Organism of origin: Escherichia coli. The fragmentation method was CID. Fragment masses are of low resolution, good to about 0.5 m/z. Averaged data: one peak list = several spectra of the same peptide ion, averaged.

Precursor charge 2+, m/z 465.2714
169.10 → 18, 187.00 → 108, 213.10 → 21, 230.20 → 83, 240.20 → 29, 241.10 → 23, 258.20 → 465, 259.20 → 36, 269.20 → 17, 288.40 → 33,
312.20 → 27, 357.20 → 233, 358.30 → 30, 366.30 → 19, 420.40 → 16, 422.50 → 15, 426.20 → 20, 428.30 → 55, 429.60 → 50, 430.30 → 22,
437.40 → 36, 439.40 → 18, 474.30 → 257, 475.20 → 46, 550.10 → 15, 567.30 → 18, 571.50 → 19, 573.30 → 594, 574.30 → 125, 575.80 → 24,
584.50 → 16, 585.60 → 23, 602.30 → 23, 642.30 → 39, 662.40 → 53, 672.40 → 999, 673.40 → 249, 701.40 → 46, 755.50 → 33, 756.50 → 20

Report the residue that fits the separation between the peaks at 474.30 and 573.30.
They sit 99.00 apart, and that matches valine (V) (residue mass 99.07).

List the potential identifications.
AWVVWLR 0.99

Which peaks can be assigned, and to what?
  288.40 y_2+
  474.30 y_3+
  573.30 y_4+
  672.40 y_5+
  258.20 b_2+
  357.20 b_3+
  642.30 b_5+
  755.50 b_6+
  240.20 b_2-H2O+
  230.20 a_2+
  428.30 a_4+
  358.30 b_3+ iso1
  475.20 y_3+ iso1
  574.30 y_4+ iso1
  673.40 y_5+ iso1
  756.50 b_6+ iso1

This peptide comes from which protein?
Glutathione/L-cysteine transport system ATP-binding/permease protein CydD (cydD, P29018), residues 77 to 83.